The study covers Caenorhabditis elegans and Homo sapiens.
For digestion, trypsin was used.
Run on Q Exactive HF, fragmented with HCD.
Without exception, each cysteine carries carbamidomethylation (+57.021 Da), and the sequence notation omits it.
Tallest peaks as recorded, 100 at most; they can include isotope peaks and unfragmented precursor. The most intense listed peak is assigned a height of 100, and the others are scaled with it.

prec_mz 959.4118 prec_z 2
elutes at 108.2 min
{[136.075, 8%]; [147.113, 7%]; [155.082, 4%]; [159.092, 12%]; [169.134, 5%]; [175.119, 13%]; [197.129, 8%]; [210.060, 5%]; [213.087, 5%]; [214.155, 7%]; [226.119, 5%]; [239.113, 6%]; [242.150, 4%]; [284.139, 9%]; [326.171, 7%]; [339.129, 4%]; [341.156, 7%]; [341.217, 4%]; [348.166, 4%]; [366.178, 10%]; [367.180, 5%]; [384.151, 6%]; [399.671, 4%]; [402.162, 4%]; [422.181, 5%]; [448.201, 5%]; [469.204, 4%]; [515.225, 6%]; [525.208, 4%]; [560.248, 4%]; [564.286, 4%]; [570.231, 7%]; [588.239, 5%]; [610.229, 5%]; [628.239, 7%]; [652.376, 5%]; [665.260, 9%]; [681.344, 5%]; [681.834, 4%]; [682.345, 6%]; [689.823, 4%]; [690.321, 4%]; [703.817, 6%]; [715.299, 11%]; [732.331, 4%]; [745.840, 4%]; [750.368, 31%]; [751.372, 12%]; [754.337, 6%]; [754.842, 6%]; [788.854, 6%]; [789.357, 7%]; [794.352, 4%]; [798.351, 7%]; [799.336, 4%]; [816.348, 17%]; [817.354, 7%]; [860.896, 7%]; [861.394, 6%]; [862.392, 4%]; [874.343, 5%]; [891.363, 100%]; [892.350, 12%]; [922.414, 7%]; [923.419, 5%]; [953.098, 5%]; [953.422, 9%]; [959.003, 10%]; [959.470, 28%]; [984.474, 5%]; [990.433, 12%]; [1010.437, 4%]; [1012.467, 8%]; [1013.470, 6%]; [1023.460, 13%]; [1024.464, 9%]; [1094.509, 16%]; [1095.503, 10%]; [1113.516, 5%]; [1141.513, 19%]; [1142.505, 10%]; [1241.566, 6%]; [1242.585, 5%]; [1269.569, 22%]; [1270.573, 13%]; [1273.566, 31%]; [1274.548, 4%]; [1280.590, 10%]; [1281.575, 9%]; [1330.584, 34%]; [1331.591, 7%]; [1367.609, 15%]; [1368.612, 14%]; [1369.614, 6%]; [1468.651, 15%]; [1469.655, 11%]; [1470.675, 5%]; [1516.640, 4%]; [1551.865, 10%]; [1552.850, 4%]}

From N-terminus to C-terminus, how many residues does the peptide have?
The peptide has 16 residues.

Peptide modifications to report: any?
No modification to report.

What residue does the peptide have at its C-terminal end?
Arginine, symbol R.

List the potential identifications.
ETGNWGPWVPENECSR
Match confidence: firm

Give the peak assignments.
immonium W 159.092, y1 175.119, b2-H2O 213.087, int. VPE 326.171, b4-H2O 384.151, b4 402.162, y3 422.181, a5 560.248, b5-H2O 570.231, b5 588.239, b6-NH3 628.239, y5 665.260, y7-NH3 874.343, y7 891.363, y8 990.433, b9-NH3 1010.437, y10 1273.566, y11 1330.584, y11 isotope 1331.591, b12 1367.609, b12 isotope 1368.612, b12 2nd isotope 1369.614, y12 1516.640

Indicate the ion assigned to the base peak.
The identity of the m/z 891.363 peak is y7: the last 7 residues (PENECSR), charge 1+.

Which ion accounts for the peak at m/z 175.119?
That's y1 at m/z 175.119, in other words the last residue (R), charge 1+.

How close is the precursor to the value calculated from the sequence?
The theoretical m/z is 959.4129, which gives an error of -1.1 ppm.